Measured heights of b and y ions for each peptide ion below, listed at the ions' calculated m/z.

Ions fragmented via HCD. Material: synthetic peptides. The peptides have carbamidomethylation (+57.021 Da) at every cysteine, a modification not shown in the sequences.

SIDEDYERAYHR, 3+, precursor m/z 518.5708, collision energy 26
175.12 / 2 <y1+>; 201.12 / 7 <b2+>;
316.15 / 1 <b3+>; 497.75 / 3 <y7++>;
555.26 / 4 <y8++>; 619.78 / 9 <y9++>;
677.29 / 100 <y10++>; 733.84 / 2 <y11++>

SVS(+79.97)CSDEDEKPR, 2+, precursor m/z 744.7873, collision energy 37
175.12 / 14 <y1+>; 187.11 / 4 <b2+>;
272.17 / 80 <y2+>; 354.11 / 6 <b3+>;
387.19 / 2 <y6++>; 400.27 / 40 <y3+>;
444.71 / 2 <y7++>; 488.22 / 7 <y8++>;
529.31 / 61 <y4+>; 568.24 / 20 <y9++>;
644.34 / 32 <y5+>; 773.38 / 44 <y6+>;
888.41 / 46 <y7+>; 975.44 / 100 <y8+>;
1135.47 / 36 <y9+>

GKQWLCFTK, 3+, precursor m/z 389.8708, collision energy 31
147.11 / 45 <y1+>; 186.12 / 27 <b2+>;
248.16 / 74 <y2+>; 250.63 / 4 <b4++>;
278.13 / 7 <y4++>; 314.18 / 20 <b3+>;
334.68 / 3 <y5++>; 395.23 / 48 <y3+>;
500.26 / 34 <b4+>; 555.26 / 100 <y4+>;
613.35 / 6 <b5+>; 668.34 / 13 <y5+>

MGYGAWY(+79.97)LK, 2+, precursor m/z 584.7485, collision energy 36
147.11 / 20 <y1+>; 189.07 / 38 <b2+>;
260.20 / 19 <y2+>; 352.13 / 8 <b3+>;
409.15 / 2 <b4+>; 503.23 / 82 <y3+>;
689.31 / 66 <y4+>; 760.34 / 32 <y5+>;
817.36 / 100 <y6+>; 980.43 / 16 <y7+>;
1037.45 / 42 <y8+>

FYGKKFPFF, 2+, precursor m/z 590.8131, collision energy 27
166.09 / 37 <y1+>; 311.14 / 25 <b2+>;
313.15 / 15 <y2+>; 368.16 / 6 <b3+>;
410.21 / 20 <y3+>; 434.74 / 11 <b7++>;
435.75 / 26 <y7++>; 508.27 / 29 <b8++>;
517.28 / 81 <y8++>; 557.28 / 13 <y4+>;
624.35 / 10 <b5+>; 685.37 / 13 <y5+>;
771.42 / 19 <b6+>; 813.47 / 8 <y6+>;
868.47 / 15 <b7+>; 870.49 / 100 <y7+>;
1015.54 / 8 <b8+>; 1033.55 / 15 <y8+>

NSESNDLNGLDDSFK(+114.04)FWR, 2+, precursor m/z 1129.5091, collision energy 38
175.12 / 55 <y1+>; 202.08 / 57 <b2+>;
331.12 / 32 <b3+>; 361.20 / 40 <y2+>;
508.27 / 64 <y3+>; 647.23 / 9 <b6+>;
750.40 / 28 <y4+>; 897.47 / 17 <y5+>;
984.51 / 100 <y6+>; 1099.53 / 69 <y7+>;
1214.56 / 59 <y8+>; 1327.64 / 19 <y9+>;
1384.66 / 78 <y10+>; 1498.71 / 44 <y11+>;
1611.79 / 19 <y12+>

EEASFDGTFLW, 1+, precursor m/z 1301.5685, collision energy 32
205.10 / 60 <y1+>; 259.09 / 98 <b2+>;
318.18 / 74 <y2+>; 330.13 / 100 <b3+>;
417.16 / 70 <b4+>; 679.26 / 47 <b6+>;
837.33 / 51 <b8+>; 984.39 / 25 <b9+>

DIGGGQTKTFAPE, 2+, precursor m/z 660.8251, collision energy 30
148.06 / 6 <y1+>; 229.12 / 6 <b2+>;
245.11 / 100 <y2+>; 286.14 / 3 <b3+>;
316.15 / 6 <y3+>; 343.16 / 2 <b4+>;
528.24 / 3 <b6+>; 603.31 / 1 <y12++>;
629.29 / 3 <b7+>; 692.36 / 2 <y6+>;
757.38 / 2 <b8+>; 793.41 / 3 <y7+>;
858.43 / 3 <b9+>; 1005.50 / 5 <b10+>;
1076.54 / 18 <b11+>; 1092.53 / 7 <y11+>

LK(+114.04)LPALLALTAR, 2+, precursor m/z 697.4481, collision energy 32
175.12 / 2 <y1+>; 347.20 / 2 <y3+>;
356.23 / 23 <b2+>; 460.29 / 1 <y4+>;
463.30 / 3 <y9++>; 469.31 / 21 <b3+>;
519.84 / 2 <y10++>; 531.32 / 3 <y5+>;
640.91 / 2 <y11++>; 644.41 / 4 <y6+>;
750.49 / 2 <b6+>; 757.49 / 4 <y7+>;
828.53 / 3 <y8+>; 925.58 / 100 <y9+>;
1038.67 / 47 <y10+>

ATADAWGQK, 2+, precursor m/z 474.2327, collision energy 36
147.11 / 49 <y1+>; 173.09 / 68 <b2+>;
275.17 / 18 <y2+>; 332.19 / 100 <y3+>;
359.16 / 9 <b4+>; 518.27 / 58 <y4+>;
589.31 / 62 <y5+>; 704.34 / 74 <y6+>;
775.37 / 82 <y7+>; 876.42 / 9 <y8+>